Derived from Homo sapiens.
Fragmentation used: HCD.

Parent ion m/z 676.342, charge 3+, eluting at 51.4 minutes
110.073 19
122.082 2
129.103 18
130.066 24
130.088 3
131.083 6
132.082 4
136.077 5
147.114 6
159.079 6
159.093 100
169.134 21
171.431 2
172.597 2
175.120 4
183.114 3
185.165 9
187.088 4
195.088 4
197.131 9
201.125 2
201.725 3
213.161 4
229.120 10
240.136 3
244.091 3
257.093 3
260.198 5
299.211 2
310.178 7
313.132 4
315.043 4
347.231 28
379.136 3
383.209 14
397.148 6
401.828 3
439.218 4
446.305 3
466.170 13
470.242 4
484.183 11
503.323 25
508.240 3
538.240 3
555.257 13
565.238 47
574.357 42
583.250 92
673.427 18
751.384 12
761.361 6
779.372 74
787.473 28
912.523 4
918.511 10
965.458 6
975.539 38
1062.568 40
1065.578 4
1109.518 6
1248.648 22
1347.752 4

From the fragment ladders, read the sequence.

In neutral form, the 3+ precursor at m/z 676.342 has a mass of 2026.004 Da.

y series, C-terminal end first, starting from the mass of water plus a proton (19.018):
y1 147.114: +128.096 = K
y2 260.198: +113.084 = L/I
y3 347.231: +87.033 = S
y4 446.305: +99.074 = V
y5 503.323: +57.018 = G
y6 574.357: +71.034 = A
y7 673.427: +99.070 = V
y8 787.473: +114.046 = N
y9 918.511: +131.038 = M
y10 975.539: +57.028 = G
y11 1062.568: +87.029 = S
y12 1248.648: +186.080 = W
Interval from the last y ion to the full peptide (MH+): 778.36 = residues not identified by this step

b series, read from the N-terminus, beginning at a proton (1.007):
b2 195.088: +194.081 = a gap (could be G + H, in either order)
b4 397.148: +202.060 = a gap (could be A + M, or D + S, in either order)
b5 484.183: +87.035 = S
b6 583.250: +99.067 = V
b8 779.372: +196.122 = a gap (could be P + V, in either order)
b9 965.458: +186.086 = W
b11 1109.518: +144.060 = a gap (could be G + S, in either order)

So far the sequence reads (194.081 Da)(202.060 Da)SV(196.122 Da)WSGMNVAGVSLK, with masses in place of the unread parts. Leu and Ile weigh the same, so both are written L.

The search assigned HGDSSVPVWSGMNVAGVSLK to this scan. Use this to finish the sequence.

HG accounts for the 194.081 gap (calc. 194.080).
DS accounts for the 202.060 gap (calc. 202.059).
PV accounts for the 196.122 gap (calc. 196.121).
Its calculated mass is 2025.994 Da, and the precursor gives 2026.004.

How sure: very strong, 99%
Interpreted peaks:
  110.073 imm(H)
  129.103 y1-H2O
  130.088 y1-NH3
  147.114 y1
  159.093 imm(W)
  169.134 int. VP-CO
  183.114 int. SL-H2O
  195.088 b2
  197.131 int. VP
  201.125 int. SL
  260.198 y2
  347.231 y3
  379.136 b4-H2O
  383.209 int. PVW
  397.148 b4
  446.305 y4
  466.170 b5-H2O
  470.242 int. PVWS
  484.183 b5
  503.323 y5
  555.257 b11²⁺
  565.238 b6-H2O
  574.357 y6
  583.250 b6
  673.427 y7
  761.361 b8-H2O
  779.372 b8
  787.473 y8
  918.511 y9
  965.458 b9
  975.539 y10
  1062.568 y11
  1109.518 b11
  1248.648 y12